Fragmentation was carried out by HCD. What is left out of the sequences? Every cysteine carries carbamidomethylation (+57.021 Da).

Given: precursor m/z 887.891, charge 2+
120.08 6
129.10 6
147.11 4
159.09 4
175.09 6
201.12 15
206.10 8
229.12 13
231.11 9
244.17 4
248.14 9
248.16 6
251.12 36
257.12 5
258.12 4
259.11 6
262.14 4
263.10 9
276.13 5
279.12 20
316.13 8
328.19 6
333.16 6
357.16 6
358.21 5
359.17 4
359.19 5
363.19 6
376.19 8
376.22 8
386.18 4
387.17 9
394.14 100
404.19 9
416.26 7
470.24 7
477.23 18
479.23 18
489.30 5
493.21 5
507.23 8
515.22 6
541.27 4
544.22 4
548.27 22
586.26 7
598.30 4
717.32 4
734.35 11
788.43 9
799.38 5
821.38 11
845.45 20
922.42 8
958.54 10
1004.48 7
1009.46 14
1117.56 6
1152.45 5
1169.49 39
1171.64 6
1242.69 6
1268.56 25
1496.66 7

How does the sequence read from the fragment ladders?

The 2+ precursor at m/z 887.891 corresponds to a neutral mass of 1773.767 Da.

Starting from water plus a proton (19.018), the y series reads from the C-terminus:
y1 147.11: +128.09 = K
y2 262.14: +115.03 = D
y3 363.19: +101.05 = T
y4 477.23: +114.04 = N
y5 548.27: +71.04 = A
y6 734.35: +186.08 = W
y7 821.38: +87.03 = S
y8 922.42: +101.04 = T
y9 1009.46: +87.04 = S
y10 1169.49: +160.03 = C(+57.02)
y11 1268.56: +99.07 = V
y13 1496.66: +228.10 = maybe D + L/I, or E + V, or M + P, or N + N; order not shown
MH+ exceeds the last y ion by 278.11, corresponding to maybe F + M; order not shown

In the b series, reading runs from the N-terminus and begins at a proton (1.007):
b2 279.12: +278.11 = maybe F + M; order not shown
b3 394.14: +115.02 = D
b4 507.23: +113.09 = L/I

What the steps support is <gap 278.11>DLVCSTSWANTDK; they leave the rest open. Mass does not tell L from I, so L stands for either.

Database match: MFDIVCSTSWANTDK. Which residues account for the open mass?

278.11: MF, 278.109 by calculation
Calculated mass 1773.770 Da; observed 1773.767 Da.

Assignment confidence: 0.99
Assigned peaks:
imm(F): 120.08
y1-H2O: 129.10
y1: 147.11
imm(W): 159.09
internal DI-CO: 201.12
internal DI: 229.12
a2: 251.12
internal WA: 258.12
y2: 262.14
internal FD: 263.10
b2: 279.12
internal DIV: 328.19
y3: 363.19
internal FDI: 376.19
b3: 394.14
y4: 477.23
a4: 479.23
b4: 507.23
y5: 548.27
y6-NH3: 717.32
y6: 734.35
y7: 821.38
y8: 922.42
y9: 1009.46
y10-NH3: 1152.45
y10: 1169.49
y11: 1268.56
y13: 1496.66